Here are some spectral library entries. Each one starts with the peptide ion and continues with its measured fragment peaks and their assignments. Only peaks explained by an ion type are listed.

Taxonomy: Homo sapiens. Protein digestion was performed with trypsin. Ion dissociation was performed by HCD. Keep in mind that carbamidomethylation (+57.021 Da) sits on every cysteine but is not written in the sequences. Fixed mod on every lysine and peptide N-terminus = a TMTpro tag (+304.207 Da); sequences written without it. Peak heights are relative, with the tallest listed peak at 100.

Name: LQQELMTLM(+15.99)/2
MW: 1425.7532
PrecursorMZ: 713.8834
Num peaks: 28
166.05 85 y1
205.10 2 int MT-CO
215.08 12 int MT-H2O
215.14 15 y2-CH4SO
233.10 5 int MT
240.10 5 int QE-H2O
245.13 2 int LM
258.11 9 int QE
279.14 28 y2
305.22 10 whole tag
328.17 8 int LMT-H2O
346.18 3 int LMT
380.18 3 y3
390.30 7 a1
418.30 36 b1
518.36 4 a2
546.36 68 b2
646.42 4 a3
674.42 33 b3
775.46 15 a4
786.43 7 b4-NH3
803.46 100 b4
888.55 7 a5
899.52 2 b5-NH3
916.54 42 b5
1047.58 10 b6
1130.62 11 b7-H2O
1148.62 2 b7
Assignment confidence: 99%